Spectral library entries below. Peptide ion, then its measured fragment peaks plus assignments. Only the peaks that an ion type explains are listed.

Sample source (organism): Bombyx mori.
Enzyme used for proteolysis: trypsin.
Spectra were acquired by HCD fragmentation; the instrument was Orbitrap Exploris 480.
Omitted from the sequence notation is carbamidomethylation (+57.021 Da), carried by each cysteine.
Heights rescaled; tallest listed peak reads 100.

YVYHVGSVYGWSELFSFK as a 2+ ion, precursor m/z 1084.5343
159.092	54	W immonium
209.141	25	int HV-28
235.144	35	a2
237.135	29	int HV
263.140	33	b2
273.136	30	int YH-28
294.184	33	y2
301.130	55	int YH
381.216	43	y3
400.198	38	int VYH
528.284	42	y4
535.269	54	a4
563.264	86	b4
641.371	25	y5
662.332	57	b5
719.348	18	b6
806.382	18	b7
857.444	30	y7
871.933	21	y15^2
872.439	27	y15^2 isotope
887.447	20	b8-18
905.454	17	b8
953.468	18	y16^2
1043.524	15	y8
1068.520	21	b9
1100.545	28	y9
1125.546	13	b10
1263.608	38	y10
1362.677	20	y11
1449.708	14	y12
1506.732	100	y13
1527.702	17	b13
1605.802	43	y14
1742.861	14	y15
Confidence: confident

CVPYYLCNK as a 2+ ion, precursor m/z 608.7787
129.102	12	y1-18
133.043	11	a1
136.076	71	Y immonium
147.113	8	y1
232.112	100	a2
260.108	12	b2
421.188	17	y3
424.187	15	int PYY
479.232	9	y7^2
534.274	8	y4
697.332	17	y5
860.396	14	y6
957.449	29	y7
Confidence: confident

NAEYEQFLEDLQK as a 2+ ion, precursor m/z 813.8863
158.093	62	a2
169.061	23	b2-17
186.088	100	b2
201.088	7	int AE
240.099	7	int EQ-18
242.151	7	int LQ
243.134	5	int LE
257.162	9	y2-18
258.110	8	int EQ
258.146	17	y2-17
261.160	4	int FL
265.119	17	int EY-28
275.104	8	int EY-18
275.172	16	y2
293.114	16	int EY
297.121	7	b3-18
298.104	16	b3-17
315.131	74	b3
358.162	12	int LED
387.167	8	int EQF-18
388.257	18	y3
405.179	4	int EQF
421.173	11	int YEQ
478.194	7	b4
503.284	30	y4
505.230	8	int FLED
568.242	4	int YEQF
614.317	5	y5-18
632.328	32	y5
745.413	36	y6
892.480	41	y7
1002.530	7	y8-18
1003.513	24	y8-17
1020.540	22	y8
1131.573	10	y9-18
1149.581	34	y9
1312.647	37	y10
1441.692	14	y11
Confidence: confident